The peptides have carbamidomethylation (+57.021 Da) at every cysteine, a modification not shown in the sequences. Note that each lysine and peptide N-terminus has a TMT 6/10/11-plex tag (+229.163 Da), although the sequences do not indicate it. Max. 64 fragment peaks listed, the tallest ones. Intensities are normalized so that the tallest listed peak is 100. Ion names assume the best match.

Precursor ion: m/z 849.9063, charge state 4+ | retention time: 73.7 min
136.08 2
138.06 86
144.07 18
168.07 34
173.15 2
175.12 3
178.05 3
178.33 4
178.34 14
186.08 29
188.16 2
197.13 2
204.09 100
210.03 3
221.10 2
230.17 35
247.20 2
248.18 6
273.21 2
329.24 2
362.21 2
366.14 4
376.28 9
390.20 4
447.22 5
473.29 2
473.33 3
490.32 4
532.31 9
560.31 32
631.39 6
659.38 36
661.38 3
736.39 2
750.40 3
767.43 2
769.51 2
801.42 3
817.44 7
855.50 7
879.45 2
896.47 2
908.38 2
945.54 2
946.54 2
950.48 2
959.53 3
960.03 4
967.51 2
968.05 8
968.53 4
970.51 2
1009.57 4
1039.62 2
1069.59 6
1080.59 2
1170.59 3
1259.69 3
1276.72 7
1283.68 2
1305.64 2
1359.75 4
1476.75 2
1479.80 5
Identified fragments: y1 +K 376.28, y2 +N 490.32, y4 +NY 767.43, y5 +E 896.47, y6 +A 967.51, y7 +L 1080.59, y9 +PV 1276.72, b1 +C 390.20, b2 +G 447.22, b3 +L 560.31, b4 +V 659.38, b6 +PV 855.50, b8 +LA 1039.62, y2-NH3 473.29, y4-NH3 750.40, y5-NH3 879.45, y6-NH3 950.48, y9-NH3 1259.69, a1 362.21, a3 532.31, a4 631.39, HexNAc fragment 138.06, HexNAc fragment 144.07, HexNAc-2H2O 168.07, HexNAc-H2O 186.08, HexNAc 204.09, HexHexNAc 366.14, Y0 2+ 968.05, Y1 2+ 1069.59, int(VP) 197.13, Y immonium 136.08, whole tag 230.17
Match: CGLVPVLAENYN(+1460.53)K with an M+1 precursor
Conf.: high, 90%
Formula: C137[13C]8H237N23[15N]2O64S; Monoisotopic mass: 3394.5989 Da; Backbone bonds with an ion: 10 of 12; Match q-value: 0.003; Protein: Serotransferrin (TF, P02787); Organism: Homo sapiens; Observed mass: 3395.596 Da (M+1 peak)

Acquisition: Organisms in this study: Homo sapiens and Rattus norvegicus. The protease used was trypsin. The peptide ions were fragmented by HCD; the mass spectrometer was Orbitrap Fusion Lumos.